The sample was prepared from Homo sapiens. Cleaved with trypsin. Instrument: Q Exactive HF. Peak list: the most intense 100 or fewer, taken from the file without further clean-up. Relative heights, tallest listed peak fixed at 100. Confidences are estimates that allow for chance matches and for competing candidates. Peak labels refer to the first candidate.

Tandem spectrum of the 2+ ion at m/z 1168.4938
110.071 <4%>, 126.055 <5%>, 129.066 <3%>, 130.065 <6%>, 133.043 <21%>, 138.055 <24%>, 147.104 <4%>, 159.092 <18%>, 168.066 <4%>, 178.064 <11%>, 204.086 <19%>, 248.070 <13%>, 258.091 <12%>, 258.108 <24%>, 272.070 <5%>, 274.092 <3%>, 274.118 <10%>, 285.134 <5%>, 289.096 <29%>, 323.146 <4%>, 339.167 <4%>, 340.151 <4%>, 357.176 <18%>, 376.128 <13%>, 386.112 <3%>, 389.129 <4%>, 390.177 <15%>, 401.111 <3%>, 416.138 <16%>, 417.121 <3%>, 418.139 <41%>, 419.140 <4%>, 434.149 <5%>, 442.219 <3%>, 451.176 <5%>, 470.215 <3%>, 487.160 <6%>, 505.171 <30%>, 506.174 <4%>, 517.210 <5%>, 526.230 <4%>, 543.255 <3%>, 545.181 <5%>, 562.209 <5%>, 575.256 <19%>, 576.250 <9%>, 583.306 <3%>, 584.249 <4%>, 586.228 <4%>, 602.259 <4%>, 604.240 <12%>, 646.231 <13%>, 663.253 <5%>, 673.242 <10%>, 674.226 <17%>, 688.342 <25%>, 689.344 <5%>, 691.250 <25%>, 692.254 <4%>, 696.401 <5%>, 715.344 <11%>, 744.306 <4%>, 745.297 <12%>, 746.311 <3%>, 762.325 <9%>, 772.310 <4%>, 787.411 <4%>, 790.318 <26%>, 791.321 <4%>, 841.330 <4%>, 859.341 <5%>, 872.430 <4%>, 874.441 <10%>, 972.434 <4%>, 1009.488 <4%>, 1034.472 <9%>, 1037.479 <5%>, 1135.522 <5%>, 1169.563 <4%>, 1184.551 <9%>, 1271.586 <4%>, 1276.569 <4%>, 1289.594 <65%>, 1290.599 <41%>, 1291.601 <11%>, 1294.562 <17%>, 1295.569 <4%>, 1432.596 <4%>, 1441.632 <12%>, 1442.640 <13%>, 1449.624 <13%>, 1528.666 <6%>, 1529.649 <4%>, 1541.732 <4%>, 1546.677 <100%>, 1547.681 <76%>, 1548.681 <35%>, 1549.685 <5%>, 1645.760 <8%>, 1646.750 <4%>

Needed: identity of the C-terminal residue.
That is serine (S).

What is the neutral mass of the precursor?
It is 2334.973 Da, since (m/z − 1.00728) × 2 gives that value.

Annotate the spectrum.
110.07: immonium H | 129.07: GA internal | 133.04: immonium C(cam) | 159.09: immonium W | 248.07: SC[Carbamidomethyl] internal | 258.09: PC[Carbamidomethyl] internal | 258.11: QE internal | 274.12: b2 | 285.13: HF internal | 289.10: C[Carbamidomethyl]Q internal | 323.15: GGAH internal | 339.17: QEV-H2O internal | 357.18: QEV internal | 376.13: SC[Carbamidomethyl]Q internal | 390.18: y3 | 416.14: b3-H2O | 418.14: C[Carbamidomethyl]QE internal | 419.14: C[Carbamidomethyl]QE internal isotope | 434.15: b3 | 505.17: SC[Carbamidomethyl]QE internal | 506.17: SC[Carbamidomethyl]QE internal isotope | 517.21: C[Carbamidomethyl]QEV internal | 545.18: b4-NH3 | 562.21: b4 | 575.26: y6 | 602.26: PGTC[Carbamidomethyl]SV internal | 663.25: a5 | 673.24: b5-H2O | 674.23: b5-NH3 | 688.34: y7 | 689.34: y7 isotope | 691.25: b5 | 692.25: b5 isotope | 762.33: a6 | 772.31: b6-H2O | 787.41: y8 | 790.32: b6 | 791.32: b6 isotope | 874.44: y9 | 1034.47: y10 | 1135.52: y11 | 1271.59: y13-H2O | 1289.59: y13 | 1290.60: y13 isotope | 1291.60: y13 2nd isotope | 1449.62: y14 | 1528.67: y15-H2O | 1546.68: y15 | 1547.68: y15 isotope | 1548.68: y15 2nd isotope | 1549.69: y15 3rd isotope | 1645.76: y16 | 1646.75: y16 isotope

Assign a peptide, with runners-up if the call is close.
WSC[Carbamidomethyl]QEVPC[Carbamidomethyl]PGTC[Carbamidomethyl]SVLGGAHFS (0.99)